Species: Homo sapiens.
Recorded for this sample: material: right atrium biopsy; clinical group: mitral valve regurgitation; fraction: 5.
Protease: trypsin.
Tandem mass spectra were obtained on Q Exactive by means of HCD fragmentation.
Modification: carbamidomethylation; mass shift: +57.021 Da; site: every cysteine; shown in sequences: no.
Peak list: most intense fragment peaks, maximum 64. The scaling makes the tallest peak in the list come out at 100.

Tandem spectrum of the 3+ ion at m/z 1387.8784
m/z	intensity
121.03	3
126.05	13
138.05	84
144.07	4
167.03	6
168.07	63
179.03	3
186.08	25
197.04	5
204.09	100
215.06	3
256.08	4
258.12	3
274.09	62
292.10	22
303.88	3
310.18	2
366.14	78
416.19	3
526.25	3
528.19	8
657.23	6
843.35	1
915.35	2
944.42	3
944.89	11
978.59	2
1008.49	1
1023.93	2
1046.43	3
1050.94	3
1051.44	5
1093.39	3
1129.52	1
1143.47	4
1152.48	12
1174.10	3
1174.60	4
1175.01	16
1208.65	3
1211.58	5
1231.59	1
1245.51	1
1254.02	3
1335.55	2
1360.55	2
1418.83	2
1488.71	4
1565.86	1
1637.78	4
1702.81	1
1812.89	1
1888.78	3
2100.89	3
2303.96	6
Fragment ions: 138.05 HexNAc fragment oxonium, 144.07 HexNAc fragment oxonium, 168.07 HexNAc-2H2O oxonium, 186.08 HexNAc-H2O oxonium, 204.09 HexNAc oxonium, 258.12 b2, 310.18 y2, 366.14 HexHexNAc oxonium, 416.19 b4, 526.25 y4, 528.19 Hex2HexNAc oxonium, 843.35 y14²⁺, 915.35 b8-H2O, 1008.49 y9, 1050.94 Y0²⁺, 1051.44 Y0²⁺ 13C, 1093.39 b9, 1152.48 Y1²⁺, 1254.02 Y2²⁺, 1360.55 b12, 2100.89 Y0, 2303.96 Y1
Matches:
#1 AWGTPCEMCPAVNTSEYK carrying about 2061 Da of N-glycan of unsettled composition	90%
Neutral mass: 4160.613 Da